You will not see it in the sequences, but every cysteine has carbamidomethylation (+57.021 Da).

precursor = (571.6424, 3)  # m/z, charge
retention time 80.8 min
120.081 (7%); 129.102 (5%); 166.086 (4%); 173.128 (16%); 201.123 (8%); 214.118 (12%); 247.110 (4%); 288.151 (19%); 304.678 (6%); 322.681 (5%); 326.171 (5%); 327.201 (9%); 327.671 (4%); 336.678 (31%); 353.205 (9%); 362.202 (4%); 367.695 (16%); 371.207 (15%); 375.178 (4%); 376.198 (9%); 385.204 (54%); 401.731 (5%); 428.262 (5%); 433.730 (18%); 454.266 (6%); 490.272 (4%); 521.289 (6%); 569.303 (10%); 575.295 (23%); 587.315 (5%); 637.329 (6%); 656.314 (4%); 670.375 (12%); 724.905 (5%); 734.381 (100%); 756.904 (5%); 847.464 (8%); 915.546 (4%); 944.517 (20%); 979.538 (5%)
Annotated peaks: 734.381 y6 | 385.204 b7++ | 336.678 b6++ | 575.295 b5 | 944.517 y8 | 288.151 b5++ | 433.730 b8++ | 367.695 y6++ | 173.128 a2 | 569.303 internal PTRVD | 376.198 b7-H2O++ | 201.123 b2 | 847.464 y7 | 120.081 Imm-F | 637.329 y5 | 521.289 y9++ | 756.904 y13++ | 979.538 b9 | 428.262 b4 | 724.905 y13-CH4SO++ | 327.671 b6-H2O++ | 375.178 internal ARM[Oxidation] | 166.086 y1 | 490.272 b9++
First choice: SLARM[Oxidation]PPPLPTRVDF
Certainty: very high
Calculated monoisotopic mass: 1711.9080 Da
Mass error: -1.5 ppm
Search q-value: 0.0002
From protein: Glial fibrillary acidic protein (GFAP, P14136)
Residues: 38-52
Organism: Homo sapiens
Neutral mass: 1711.905 Da
Residues whose order the peaks leave open: S1-L2, A3-R4, T11-D14

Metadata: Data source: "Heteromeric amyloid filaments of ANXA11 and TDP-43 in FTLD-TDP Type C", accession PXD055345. The sample was sourced from Homo sapiens. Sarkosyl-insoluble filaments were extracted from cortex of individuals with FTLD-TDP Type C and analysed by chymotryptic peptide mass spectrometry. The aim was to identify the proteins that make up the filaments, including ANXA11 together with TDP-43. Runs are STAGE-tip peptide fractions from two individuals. Conditions of this sample: material: prefrontal cortex, sarkosyl-insoluble filament extract; clinical group: FTLD-TDP type C; extract: sarkosyl-insoluble, chymotrypsin digest; fraction: 1. Proteolytic enzyme: chymotrypsin. MS instrument: Q Exactive Plus | fragmentation: HCD.